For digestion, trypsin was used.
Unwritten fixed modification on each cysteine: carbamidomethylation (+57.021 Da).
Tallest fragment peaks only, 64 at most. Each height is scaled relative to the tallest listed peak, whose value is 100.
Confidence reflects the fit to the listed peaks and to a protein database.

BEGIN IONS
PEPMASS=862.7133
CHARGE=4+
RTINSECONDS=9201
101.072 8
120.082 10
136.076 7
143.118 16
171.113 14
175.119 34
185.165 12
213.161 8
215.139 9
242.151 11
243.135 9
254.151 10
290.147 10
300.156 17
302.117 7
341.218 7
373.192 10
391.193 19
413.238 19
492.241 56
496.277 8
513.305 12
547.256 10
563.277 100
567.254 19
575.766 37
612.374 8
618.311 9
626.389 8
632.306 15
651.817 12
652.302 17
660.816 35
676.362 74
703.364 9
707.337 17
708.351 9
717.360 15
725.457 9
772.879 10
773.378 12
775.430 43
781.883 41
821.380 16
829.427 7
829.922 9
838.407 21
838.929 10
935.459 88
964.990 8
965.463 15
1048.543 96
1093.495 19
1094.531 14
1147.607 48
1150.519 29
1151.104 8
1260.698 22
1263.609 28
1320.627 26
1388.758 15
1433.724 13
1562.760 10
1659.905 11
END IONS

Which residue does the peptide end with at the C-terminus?
The residue is arginine (R).

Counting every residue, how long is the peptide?
Peptide length = 33 residues.

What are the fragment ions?
- 101.072: Imm-Q
- 143.118: int. GL-CO
- 171.113: int. GL
- 175.119: y1
- 185.165: int. LV-CO
- 213.161: int. LV
- 215.139: int. TL
- 242.151: int. LQ
- 243.135: int. IE
- 290.147: y2
- 300.156: int. DLA
- 341.218: int. QLV
- 373.192: int. VLC
- 391.193: y3
- 413.238: int. LGIE
- 492.241: y4
- 547.256: b11²⁺
- 563.277: y5
- 567.254: b12-NH3²⁺
- 575.766: b12²⁺
- 632.306: b13²⁺
- 651.817: b14-H2O²⁺
- 652.302: b14-NH3²⁺
- 660.816: b14²⁺
- 676.362: y6
- 707.337: b7
- 708.351: b15-H2O²⁺
- 717.360: b15²⁺
- 772.879: b16-H2O²⁺
- 773.378: b16-H2O²⁺ isotope
- 775.430: y7
- 781.883: b16²⁺
- 821.380: b8
- 829.427: b17-H2O²⁺
- 829.922: b17-H2O²⁺ isotope
- 935.459: y8
- 964.990: b20-H2O²⁺
- 1048.543: y9
- 1093.495: b11
- 1147.607: y10
- 1150.519: b12
- 1151.104: b23²⁺
- 1260.698: y11
- 1263.609: b13
- 1320.627: b14
- 1388.758: y12
- 1433.724: b15
- 1562.760: b16
- 1659.905: y15

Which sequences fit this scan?
NDLAHGVNSGQGLGIEIIGTLQLVLCVLATTDR
ID confidence: 99%

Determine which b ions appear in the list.
b7, b8, b11, b12, b13, b14, b15, b16 and b23.

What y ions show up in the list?
y1, y2, y3, y4, y5, y6, y7, y8, y9, y10, y11, y12 and y15.

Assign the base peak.
The annotation at m/z 563.277 is y5, which stands for the last 5 residues (ATTDR), charge 1+.

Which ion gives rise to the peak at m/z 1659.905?
m/z 1659.905 represents y15, namely the last 15 residues (GTLQLVLCVLATTDR), charge 1+.